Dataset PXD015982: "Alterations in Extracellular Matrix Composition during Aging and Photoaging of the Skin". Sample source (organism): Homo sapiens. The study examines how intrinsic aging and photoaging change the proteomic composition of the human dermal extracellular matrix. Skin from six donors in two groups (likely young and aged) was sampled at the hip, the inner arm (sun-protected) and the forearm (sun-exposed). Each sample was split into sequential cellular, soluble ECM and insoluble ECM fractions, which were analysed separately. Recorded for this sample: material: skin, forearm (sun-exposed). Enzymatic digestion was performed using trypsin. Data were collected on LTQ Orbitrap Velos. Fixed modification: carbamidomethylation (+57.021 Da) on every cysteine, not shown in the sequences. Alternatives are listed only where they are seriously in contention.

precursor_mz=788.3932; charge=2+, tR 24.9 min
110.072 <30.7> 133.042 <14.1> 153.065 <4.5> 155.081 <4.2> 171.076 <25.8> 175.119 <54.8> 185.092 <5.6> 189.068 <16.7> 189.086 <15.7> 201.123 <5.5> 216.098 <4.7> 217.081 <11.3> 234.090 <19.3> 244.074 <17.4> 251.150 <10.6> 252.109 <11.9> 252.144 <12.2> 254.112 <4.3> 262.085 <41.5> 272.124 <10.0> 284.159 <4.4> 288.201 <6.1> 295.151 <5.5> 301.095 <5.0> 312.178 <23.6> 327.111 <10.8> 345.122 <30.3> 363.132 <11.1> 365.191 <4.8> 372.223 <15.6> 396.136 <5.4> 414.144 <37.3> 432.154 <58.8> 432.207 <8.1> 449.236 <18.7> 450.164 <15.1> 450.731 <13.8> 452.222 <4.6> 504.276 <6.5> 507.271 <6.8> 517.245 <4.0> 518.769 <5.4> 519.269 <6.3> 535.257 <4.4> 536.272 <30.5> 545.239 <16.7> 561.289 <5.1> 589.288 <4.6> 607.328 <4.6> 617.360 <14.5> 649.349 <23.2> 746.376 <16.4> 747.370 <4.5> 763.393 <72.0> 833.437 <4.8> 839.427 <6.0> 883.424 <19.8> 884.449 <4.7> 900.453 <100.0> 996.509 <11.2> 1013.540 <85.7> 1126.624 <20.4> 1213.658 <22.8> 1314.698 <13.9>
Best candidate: CTTSILHNLSHHR (confident, 99%)
Chemical formula: C65H106N24O20S | Theoretical neutral mass: 1574.7736 Da | Mass error: -1.1 ppm | Explained intensity: 79% | Backbone bonds with an ion: 11 of 12 | Protein's organism: Homo sapiens | Observed mass: 1574.772 Da
Ion assignments:
mz,ion
110.072,H immonium
133.042,a1
171.076,int. TS-H2O
175.119,y1
189.086,int. TS
201.123,int. SI
234.090,a2
244.074,b2-H2O
251.150,int. LH
252.109,int. HN
262.085,b2
295.151,y2-NH3
312.178,y2
345.122,b3-H2O
363.132,b3
365.191,int. LHN
432.154,b4-H2O
432.207,y3-NH3
449.236,y3
450.164,b4
450.731,y7²⁺
452.222,int. HNLS
507.271,y8²⁺
536.272,y4
545.239,b5-H2O
607.328,y10²⁺
649.349,y5
746.376,y6-NH3
763.393,y6
883.424,y7-NH3
900.453,y7
996.509,y8-NH3
1013.540,y8
1126.624,y9
1213.658,y10
1314.698,y11